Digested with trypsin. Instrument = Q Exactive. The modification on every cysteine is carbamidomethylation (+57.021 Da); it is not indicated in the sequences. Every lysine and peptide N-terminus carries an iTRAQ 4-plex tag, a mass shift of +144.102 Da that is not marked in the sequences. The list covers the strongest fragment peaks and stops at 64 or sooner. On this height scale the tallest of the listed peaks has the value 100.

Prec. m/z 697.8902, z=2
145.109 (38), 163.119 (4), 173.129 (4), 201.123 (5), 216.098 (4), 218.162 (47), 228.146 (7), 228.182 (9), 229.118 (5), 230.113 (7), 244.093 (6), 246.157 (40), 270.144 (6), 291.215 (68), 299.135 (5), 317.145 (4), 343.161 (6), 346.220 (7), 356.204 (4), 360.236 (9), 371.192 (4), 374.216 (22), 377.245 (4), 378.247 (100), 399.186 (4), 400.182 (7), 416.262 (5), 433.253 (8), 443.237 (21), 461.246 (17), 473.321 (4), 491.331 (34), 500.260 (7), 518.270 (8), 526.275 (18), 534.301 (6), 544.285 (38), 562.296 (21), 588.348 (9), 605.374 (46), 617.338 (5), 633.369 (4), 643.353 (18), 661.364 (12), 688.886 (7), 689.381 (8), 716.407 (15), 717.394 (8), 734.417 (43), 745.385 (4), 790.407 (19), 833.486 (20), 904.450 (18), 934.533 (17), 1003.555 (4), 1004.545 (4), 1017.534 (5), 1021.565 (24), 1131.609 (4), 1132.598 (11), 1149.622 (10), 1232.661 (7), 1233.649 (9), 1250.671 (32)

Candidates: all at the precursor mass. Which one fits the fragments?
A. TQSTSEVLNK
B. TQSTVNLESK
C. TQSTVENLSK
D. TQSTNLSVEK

Option C.

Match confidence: firm, 99%
Ion assignments: 145.109 -> whole tag, 173.129 -> internal TV-CO, 201.123 -> internal TV, 216.098 -> internal QS, 218.162 -> a1, 229.118 -> internal VE, 244.093 -> internal EN, 246.157 -> b1, 291.215 -> y1, 299.135 -> internal QST-H2O, 317.145 -> internal QST, 343.161 -> internal VEN, 346.220 -> a2, 356.204 -> b2-H2O, 360.236 -> y2-H2O, 374.216 -> b2, 378.247 -> y2, 433.253 -> a3, 443.237 -> b3-H2O, 461.246 -> b3, 473.321 -> y3-H2O, 491.331 -> y3, 534.301 -> a4, 544.285 -> b4-H2O, 562.296 -> b4, 588.348 -> y4-NH3, 605.374 -> y4, 633.369 -> a5, 643.353 -> b5-H2O, 661.364 -> b5, 688.886 -> p-H2O 2+, 689.381 -> p-NH3 2+, 716.407 -> y5-H2O, 717.394 -> y5-NH3, 734.417 -> y5, 790.407 -> b6, 833.486 -> y6, 904.450 -> b7, 934.533 -> y7, 1003.555 -> y8-H2O, 1004.545 -> y8-NH3, 1017.534 -> b8, 1021.565 -> y8, 1131.609 -> y9-H2O, 1132.598 -> y9-NH3, 1149.622 -> y9